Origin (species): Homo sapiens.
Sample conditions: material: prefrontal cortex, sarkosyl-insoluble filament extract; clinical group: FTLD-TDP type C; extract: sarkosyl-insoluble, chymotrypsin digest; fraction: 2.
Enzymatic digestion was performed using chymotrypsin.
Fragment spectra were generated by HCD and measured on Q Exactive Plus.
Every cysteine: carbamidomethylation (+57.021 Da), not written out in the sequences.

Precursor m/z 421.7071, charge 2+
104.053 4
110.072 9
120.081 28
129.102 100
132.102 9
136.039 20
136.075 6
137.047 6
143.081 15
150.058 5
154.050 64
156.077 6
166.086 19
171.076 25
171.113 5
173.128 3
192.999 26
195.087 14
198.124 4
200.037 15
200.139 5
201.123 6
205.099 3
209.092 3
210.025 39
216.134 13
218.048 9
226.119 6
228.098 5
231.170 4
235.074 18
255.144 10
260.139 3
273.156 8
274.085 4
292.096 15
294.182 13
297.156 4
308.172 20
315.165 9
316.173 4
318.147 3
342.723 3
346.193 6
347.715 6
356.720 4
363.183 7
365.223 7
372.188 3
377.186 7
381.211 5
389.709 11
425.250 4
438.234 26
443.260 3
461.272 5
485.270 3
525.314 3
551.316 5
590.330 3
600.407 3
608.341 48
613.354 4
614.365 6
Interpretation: SM[+15.9949]GLGSKF - very strong, 99%
Formula: C36H59N9O12S; Calculated monoisotopic mass: 841.4004 Da; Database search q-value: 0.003; Protein: Pyruvate carboxylase, mitochondrial (PC, P11498); Position in protein: 880-887; Protein's organism: Homo sapiens; Observed mass: 841.400 Da; Stretches of unproven order: S1-M2
Ion assignments:
166.086  y1
294.182  y2
381.211  y3
438.234  y4
551.316  y5
608.341  y6
235.074  b2
292.096  b3
590.330  y6-H2O
171.076  b2-CH4SO
228.098  b3-CH4SO
274.085  b3-H2O
389.709  precursor-CH4SO++
255.144  internal GSK-H2O
273.156  internal GSK
315.165  internal GLGS
318.147  internal M[+15.9949]GL
104.053  imm(M)
120.081  imm(F)